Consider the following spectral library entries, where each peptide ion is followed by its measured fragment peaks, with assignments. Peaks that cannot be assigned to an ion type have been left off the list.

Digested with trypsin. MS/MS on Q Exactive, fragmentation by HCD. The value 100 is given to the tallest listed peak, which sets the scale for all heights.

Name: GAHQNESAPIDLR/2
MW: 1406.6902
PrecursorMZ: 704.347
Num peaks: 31
101.071 7 a2+
102.054 4 immonium E
110.071 62 immonium H
158.091 4 y1-NH3+
175.118 20 y1+
226.082 4 internal NE-H2O
238.128 5 a3+
243.106 3 internal QN
244.093 4 internal NE
248.113 31 b3-H2O+
266.123 51 b3+
271.174 5 y2-NH3+
288.201 100 y2+
326.170 5 internal PID
386.205 3 y3-NH3+
394.181 11 b4+
403.229 6 y3+
596.338 3 y5-NH3+
609.271 4 a6+
613.363 14 y5+
631.812 4 y11-NH3++
637.265 4 b6+
640.320 14 y11++
684.396 5 y6+
695.833 8 precursor-NH3++
771.427 15 y7+
795.337 6 b8+
900.471 8 y8+
1014.521 19 y9+
1125.542 6 y10-NH3+
1142.564 11 y10+
Certainty: confident, 99%

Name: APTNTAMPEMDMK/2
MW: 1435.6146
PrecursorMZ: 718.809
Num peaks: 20
104.053 14 immonium M
129.102 48 y1-H2O+
130.086 25 y1-NH3+
141.102 63 a2+
147.112 70 y1+
169.096 49 b2+
252.132 13 b3-H2O+
270.143 32 b3+
278.152 56 y2+
295.139 19 internal PTN-H2O
313.149 17 internal PTN
358.141 20 internal MPE
384.190 12 b4+
393.179 15 y3+
473.167 48 internal PEMD
485.233 12 b5+
524.219 24 y4+
604.209 16 internal PEMDM
750.313 100 y6+
881.354 29 y7+
Certainty: confident, 99%

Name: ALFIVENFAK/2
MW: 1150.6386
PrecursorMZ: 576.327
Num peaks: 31
120.081 100 immonium F
129.102 7 y1-H2O+
130.086 6 y1-NH3+
147.112 9 y1+
157.133 41 a2+
185.128 29 b2+
185.164 2 internal IV-CO
200.138 2 y2-H2O+
201.123 3 y2-NH3+
213.157 2 internal IV
218.149 8 y2+
226.081 2 internal EN-H2O
229.118 4 internal VE
233.164 28 internal LF-CO
234.122 3 internal NF-CO
244.092 4 internal EN
261.159 9 internal LF
262.118 3 internal NF
332.195 14 b3+
333.154 4 internal NFA
343.160 5 internal VEN
365.216 5 y3+
373.150 3 internal ENF-H2O
391.159 2 internal ENF
462.233 4 y4-NH3+
479.260 10 y4+
490.227 3 internal VENF
590.292 2 y5-H2O+
608.301 12 y5+
707.369 27 y6+
820.455 9 y7+
Certainty: confident, 99%

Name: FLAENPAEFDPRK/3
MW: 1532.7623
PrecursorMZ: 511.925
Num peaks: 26
102.054 9 immonium E
120.080 100 immonium F
129.101 23 y1-H2O+
130.085 7 y1-NH3+
141.101 5 internal PA-CO
147.112 11 y1+
157.133 4 internal LA-CO
169.096 7 internal PA
173.091 8 internal AE-CO
185.127 5 internal LA
201.085 12 internal AE
212.101 3 internal NP
226.081 2 internal EN-H2O
233.163 47 a2+
244.090 4 internal EN
254.160 5 internal PR
261.157 11 b2+
298.138 7 internal PAE
315.127 4 internal AEN
400.263 48 y3+
480.247 7 y8++
537.266 2 y9++
560.228 6 internal PAEFD
637.301 2 y11++
791.397 5 y6+
959.485 7 y8+
Certainty: confident, 98%